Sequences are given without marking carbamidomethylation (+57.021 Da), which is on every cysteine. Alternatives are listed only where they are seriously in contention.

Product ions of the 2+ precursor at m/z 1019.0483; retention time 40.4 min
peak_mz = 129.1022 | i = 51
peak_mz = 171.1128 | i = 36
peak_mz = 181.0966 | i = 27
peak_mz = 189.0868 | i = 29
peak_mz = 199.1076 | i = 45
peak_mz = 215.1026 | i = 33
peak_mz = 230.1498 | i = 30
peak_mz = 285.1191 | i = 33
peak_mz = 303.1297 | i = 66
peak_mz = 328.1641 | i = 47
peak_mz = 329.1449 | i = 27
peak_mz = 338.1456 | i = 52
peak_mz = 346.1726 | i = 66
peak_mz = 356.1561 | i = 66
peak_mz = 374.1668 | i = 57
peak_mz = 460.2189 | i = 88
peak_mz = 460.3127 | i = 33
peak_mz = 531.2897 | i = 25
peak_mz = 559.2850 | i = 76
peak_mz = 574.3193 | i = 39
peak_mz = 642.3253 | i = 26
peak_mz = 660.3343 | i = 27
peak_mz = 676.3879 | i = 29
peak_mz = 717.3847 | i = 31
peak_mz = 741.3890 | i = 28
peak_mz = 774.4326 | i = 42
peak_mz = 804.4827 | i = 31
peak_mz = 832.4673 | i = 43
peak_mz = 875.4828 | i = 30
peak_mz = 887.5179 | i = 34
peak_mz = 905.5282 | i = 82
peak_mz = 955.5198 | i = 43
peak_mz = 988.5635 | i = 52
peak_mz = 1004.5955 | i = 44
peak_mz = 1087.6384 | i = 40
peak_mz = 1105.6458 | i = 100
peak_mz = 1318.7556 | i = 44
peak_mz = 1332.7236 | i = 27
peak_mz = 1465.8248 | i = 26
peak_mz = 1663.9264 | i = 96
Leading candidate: STGGAPTFNVTVTKTDKTLV - high
Molecular formula: C89H149N23O31; Share of listed intensity explained: 69%; Protein: Profilin-1 (PFN1, P07737); Measured neutral mass: 2036.082 Da; Order not shown by the fragments: S1-T2, P6-T7, N9-V10, T15-D16, K17-V20
Fragment ions:
171.1128 → internal-PT-28
181.0966 → internal-PT-18
189.0868 → b2
199.1076 → internal-PT
230.1498 → internal-TK
285.1191 → b4-18
303.1297 → b4
346.1726 → a5
356.1561 → b5-18
374.1668 → b5
460.2189 → internal-PTFN
460.3127 → y4
559.2850 → internal-PTFNV
660.3343 → internal-PTFNVT
676.3879 → y6
804.4827 → y7
832.4673 → y15^2
887.5179 → y8-18
905.5282 → y8
1004.5955 → y9
1087.6384 → y10-18
1105.6458 → y10
1318.7556 → y12
1465.8248 → y13
1663.9264 → y15

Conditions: Organism of origin: Homo sapiens. Experimental condition: clinical group: histologically normal; time: adult; material: natural killer cells; extract: basic reversed-phase peptide fractionation; method: basic reversed-phase fractionation, LTQ Orbitrap Elite; fraction: 09. Fragmented by HCD.